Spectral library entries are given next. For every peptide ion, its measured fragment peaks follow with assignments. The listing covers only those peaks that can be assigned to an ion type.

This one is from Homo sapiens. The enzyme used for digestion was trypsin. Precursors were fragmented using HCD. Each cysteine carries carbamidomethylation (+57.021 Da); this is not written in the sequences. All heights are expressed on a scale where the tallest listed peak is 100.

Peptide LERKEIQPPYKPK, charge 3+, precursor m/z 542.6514
102.055	15 <Imm-E>
129.102	80 <y1-H2O>
130.086	22 <y1-NH3>
136.076	55 <Imm-Y>
147.113	33 <y1>
215.139	19 <a2>
226.154	12 <y2-H2O>
243.133	9 <b2>
244.165	37 <y2>
365.218	35 <y6++>
371.236	17 <a3>
385.232	9 <b6++>
389.217	18 <int. PYK>
440.748	12 <b7-NH3++>
449.260	16 <b7++>
486.270	39 <int. PPYK>
497.785	14 <b8++>
536.974	21 <parent-NH3+++>
632.377	32 <y5>
638.365	12 <b5-H2O>
656.375	19 <b5>
729.429	100 <y6>
769.449	10 <b6>
897.513	33 <b7>
Conf.: firm, 99%

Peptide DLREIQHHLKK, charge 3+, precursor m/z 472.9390
101.071	14 <Imm-Q>
102.055	7 <Imm-E>
110.071	99 <Imm-H>
129.102	100 <y1-H2O>
130.086	53 <y1-NH3>
147.112	65 <y1>
201.123	16 <a2>
263.178	9 <y4++>
388.293	7 <y3>
434.598	22 <y10+++>
466.936	23 <parent-H2O+++>
514.259	10 <b4>
515.263	27 <b8++>
525.351	12 <y4>
571.806	8 <b9++>
572.312	9 <b9++ iso1>
627.349	14 <b5>
635.853	14 <b10++>
662.411	7 <y5>
755.401	22 <b6>
864.469	6 <a7>
892.461	31 <b7>
1029.524	6 <b8>
Conf.: firm, 99%

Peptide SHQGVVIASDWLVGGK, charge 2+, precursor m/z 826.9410
101.071	5 <Imm-Q>
110.071	20 <Imm-H>
129.102	21 <y1-H2O>
130.086	5 <y1-NH3>
147.113	10 <y1>
159.092	10 <Imm-W>
197.103	10 <a2>
203.067	5 <int. SD>
204.134	7 <y2>
225.098	100 <b2>
261.156	29 <y3>
285.156	6 <int. QGV>
335.146	7 <b3-H2O>
353.157	33 <b3>
360.224	20 <y4>
410.177	14 <b4>
473.309	8 <y5>
481.250	12 <a5>
509.246	28 <b5>
608.314	19 <b6>
659.388	16 <y6>
721.399	12 <b7>
774.417	5 <y7>
783.422	7 <y15++>
792.438	6 <b8>
818.429	9 <parent-NH3++>
861.448	14 <y8>
932.482	27 <y9>
994.496	10 <b10>
1045.567	24 <y10>
1144.639	31 <y11>
1180.581	6 <b11>
1243.698	7 <y12>
1293.660	6 <b12>
1300.726	30 <y13>
1392.733	5 <b13>
1411.760	14 <y14-NH3>
1428.787	19 <y14>
Conf.: firm, 99%

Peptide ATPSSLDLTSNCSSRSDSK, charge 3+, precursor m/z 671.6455
129.102	51 <y1-H2O>
130.086	20 <y1-NH3>
145.097	39 <a2>
147.113	23 <y1>
173.092	36 <b2>
234.145	82 <y2>
254.113	22 <int. PSS-H2O>
272.124	30 <int. PSS>
385.209	8 <int. PSSL>
500.234	23 <int. PSSLD>
555.241	9 <y10-H2O++>
613.319	9 <int. PSSLDL>
614.282	100 <y17+++>
614.765	13 <y11++>
665.961	9 <parent-NH3+++>
728.822	33 <y13++>
766.370	11 <y7>
785.366	24 <y14++>
828.877	50 <y15++>
863.390	16 <y16-H2O++>
872.391	83 <y16++>
920.918	59 <y17++>
1040.437	10 <y9>
1127.458	13 <y10>
1228.515	10 <y11>
1341.601	9 <y12>
Conf.: firm, 99%